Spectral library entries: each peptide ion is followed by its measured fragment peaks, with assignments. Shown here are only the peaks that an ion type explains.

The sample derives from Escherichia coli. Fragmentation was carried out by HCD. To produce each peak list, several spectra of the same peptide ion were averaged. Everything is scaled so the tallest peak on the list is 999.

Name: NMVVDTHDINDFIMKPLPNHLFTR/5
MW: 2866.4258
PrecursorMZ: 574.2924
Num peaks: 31
199.144 129 internal VV
212.103 123 internal PN
215.102 136 internal VD
218.096 723 a2
229.064 246 b2-NH3
246.091 388 b2
251.150 137 internal HL
260.143 300 internal MK
337.192 239 y5 2+
345.159 202 b3
423.235 805 y3
434.228 155 y7-NH3 2+
442.741 651 y7 2+
499.283 128 y8 2+
536.320 662 y4
538.638 145 y13 3+
539.300 168 y9-NH3 2+
547.810 675 y9 2+
603.345 115 y10-NH3 2+
611.856 338 y10 2+
673.380 225 y5
677.378 348 y11 2+
733.918 175 y12 2+
736.719 124 y18 3+
787.423 156 y6
807.451 121 y13 2+
808.741 118 y20 3+
867.448 138 y7-NH3
884.473 879 y7
1077.583 147 y9-NH3
1094.611 999 y9
Est. probability: 99%

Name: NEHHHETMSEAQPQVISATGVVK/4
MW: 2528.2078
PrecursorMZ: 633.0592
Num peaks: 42
200.103 64 internal AQ
217.082 74 internal SE
246.181 159 y2
258.145 45 internal TGV
288.119 94 internal SEA
325.187 233 internal PQV
381.151 61 b3
402.272 98 y4
434.178 67 b7-H2O 2+
443.183 121 b7 2+
499.698 54 b8-H2O 2+
503.319 147 y5
508.703 120 b8 2+
518.210 76 b4
541.317 136 y11-NH3 2+
543.214 189 b9-H2O 2+
549.830 291 y11 2+
552.219 145 b9 2+
574.356 216 y6
607.735 327 b10-H2O 2+
616.741 702 b10 2+
643.255 119 b11-H2O 2+
652.260 819 b11 2+
655.268 79 b5
661.387 889 y7
707.283 98 b12-H2O 2+
707.778 156 b12-NH3 2+
716.288 999 b12 2+
764.815 68 b13 2+
774.471 931 y8
784.310 115 b6
820.331 73 b14-NH3 2+
828.844 138 b14 2+
873.540 631 y9
885.353 66 b7
984.573 72 y10-NH3
1001.599 80 y10
1016.400 122 b8
1098.653 170 y11
1232.474 67 b10
1303.512 168 b11
1431.571 155 b12
Est. probability: 99%